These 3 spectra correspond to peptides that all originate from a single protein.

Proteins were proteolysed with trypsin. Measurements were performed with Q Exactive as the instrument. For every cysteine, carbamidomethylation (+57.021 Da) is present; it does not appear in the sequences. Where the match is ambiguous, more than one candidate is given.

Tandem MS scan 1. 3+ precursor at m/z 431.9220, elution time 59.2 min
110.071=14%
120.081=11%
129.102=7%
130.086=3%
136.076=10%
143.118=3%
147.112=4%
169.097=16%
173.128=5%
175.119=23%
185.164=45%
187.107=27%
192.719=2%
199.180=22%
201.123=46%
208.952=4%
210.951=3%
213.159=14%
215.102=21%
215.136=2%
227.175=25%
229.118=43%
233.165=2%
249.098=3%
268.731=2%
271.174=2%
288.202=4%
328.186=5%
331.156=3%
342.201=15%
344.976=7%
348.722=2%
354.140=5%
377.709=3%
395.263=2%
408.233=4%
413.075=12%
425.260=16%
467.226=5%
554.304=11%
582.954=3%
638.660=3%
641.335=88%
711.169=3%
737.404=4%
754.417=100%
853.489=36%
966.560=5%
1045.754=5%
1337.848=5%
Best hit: VDLLVISEHLR (prob. 99%)
Peak identities: 175.119 (y1); 288.202 (y2); 425.260 (y3); 554.304 (y4); 641.335 (y5); 754.417 (y6); 377.709 (y6++); 853.489 (y7); 966.560 (y8); 215.102 (b2); 328.186 (b3); 271.174 (y2-NH3); 408.233 (y3-NH3); 187.107 (a2); 173.128 (internal-IS-CO); 185.164 (internal-LV-CO); 199.180 (internal-LL-CO); 201.123 (internal-IS); 213.159 (internal-LV); 227.175 (internal-LL); 229.118 (internal-DL); 342.201 (internal-DLL); 354.140 (internal-SEH); 467.226 (internal-ISEH); 110.071 (immonium H)

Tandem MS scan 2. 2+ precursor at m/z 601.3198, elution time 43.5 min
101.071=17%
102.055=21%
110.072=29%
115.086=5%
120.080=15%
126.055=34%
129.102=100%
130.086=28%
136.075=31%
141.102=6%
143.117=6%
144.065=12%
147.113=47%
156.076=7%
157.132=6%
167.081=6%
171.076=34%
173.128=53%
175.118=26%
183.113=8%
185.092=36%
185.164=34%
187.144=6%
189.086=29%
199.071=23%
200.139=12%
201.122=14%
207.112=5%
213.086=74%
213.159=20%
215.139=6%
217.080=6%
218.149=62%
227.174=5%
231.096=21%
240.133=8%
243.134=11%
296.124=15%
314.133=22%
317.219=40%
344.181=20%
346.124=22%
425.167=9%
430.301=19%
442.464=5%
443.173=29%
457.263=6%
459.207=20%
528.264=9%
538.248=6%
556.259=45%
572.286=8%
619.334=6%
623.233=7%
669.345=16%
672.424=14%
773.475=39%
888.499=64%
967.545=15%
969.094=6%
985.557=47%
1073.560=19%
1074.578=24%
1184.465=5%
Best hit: ESPDTELIVAK (prob. 99%)
Peak identities: 147.113 (y1); 218.149 (y2); 317.219 (y3); 430.301 (y4); 672.424 (y6); 773.475 (y7); 888.499 (y8); 985.557 (y9); 217.080 (b2); 314.133 (b3); 129.102 (y1-H2O); 130.086 (y1-NH3); 200.139 (y2-H2O); 201.122 (y2-NH3); 967.545 (y9-H2O); 199.071 (b2-H2O); 296.124 (b3-H2O); 102.055 (a1); 189.086 (a2); 344.181 (internal-TEL); 346.124 (internal-DTE); 443.173 (internal-PDTE); 457.263 (internal-TELI); 459.207 (internal-DTEL); 556.259 (internal-PDTEL); 669.345 (internal-PDTELI)

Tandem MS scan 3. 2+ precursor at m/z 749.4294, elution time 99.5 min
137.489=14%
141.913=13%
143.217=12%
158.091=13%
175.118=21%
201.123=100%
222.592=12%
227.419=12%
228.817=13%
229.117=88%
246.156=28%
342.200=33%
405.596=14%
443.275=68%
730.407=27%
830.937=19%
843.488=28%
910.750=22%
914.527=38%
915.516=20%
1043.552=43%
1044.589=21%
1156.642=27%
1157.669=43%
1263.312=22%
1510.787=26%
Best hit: DLILEAIEIIEAR (prob. 99%)
Peak identities: 175.118 (y1); 246.156 (y2); 730.407 (y6); 843.488 (y7); 914.527 (y8); 1156.642 (y10); 229.117 (b2); 342.200 (b3); 158.091 (y1-NH3); 201.123 (a2)

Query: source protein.
Replicative DNA helicase (HMPREF9195_01980, A0AA87NQX1, Treponema medium).

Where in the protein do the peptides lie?
VDLLVISEHLR (71-81), DLILEAIEIIEAR (170-182), ESPDTELIVAK (404-414).

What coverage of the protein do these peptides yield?
8% (35 of 441 residues).